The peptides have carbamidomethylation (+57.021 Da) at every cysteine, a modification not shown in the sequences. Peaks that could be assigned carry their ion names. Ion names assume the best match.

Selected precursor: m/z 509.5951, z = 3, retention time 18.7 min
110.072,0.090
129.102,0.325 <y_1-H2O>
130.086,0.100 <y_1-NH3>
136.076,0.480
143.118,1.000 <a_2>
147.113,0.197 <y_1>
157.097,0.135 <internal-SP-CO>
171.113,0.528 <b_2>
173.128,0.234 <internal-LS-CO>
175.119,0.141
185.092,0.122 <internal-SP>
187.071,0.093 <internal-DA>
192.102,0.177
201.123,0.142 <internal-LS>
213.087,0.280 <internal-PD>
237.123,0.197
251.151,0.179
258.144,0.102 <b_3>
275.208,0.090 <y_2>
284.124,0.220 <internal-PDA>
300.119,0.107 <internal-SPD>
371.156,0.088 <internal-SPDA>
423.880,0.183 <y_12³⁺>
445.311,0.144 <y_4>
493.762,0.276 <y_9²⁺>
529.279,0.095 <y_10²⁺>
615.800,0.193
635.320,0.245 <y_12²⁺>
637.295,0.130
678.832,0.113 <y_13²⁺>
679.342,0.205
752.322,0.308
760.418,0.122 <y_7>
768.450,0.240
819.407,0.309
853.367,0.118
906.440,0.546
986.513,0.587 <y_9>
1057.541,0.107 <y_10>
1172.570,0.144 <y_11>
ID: GLSPDAPEDEAGIKK (high)
Modifications: none
Error: +0.7 ppm
Share of listed intensity explained: 64%
Protein match: Acyl-protein thioesterase 2 (LYPLA2, O95372)
Taxon: Homo sapiens
Measured neutral mass: 1525.763 Da

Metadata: The specimen is from Homo sapiens. Experimental condition: run type: fraction series; strain: Hep3B; material: cells; health: hepatocellular carcinoma; method: Q Exactive, data-dependent LC-MS/MS; fraction: fraction 16. Fragmentation by HCD.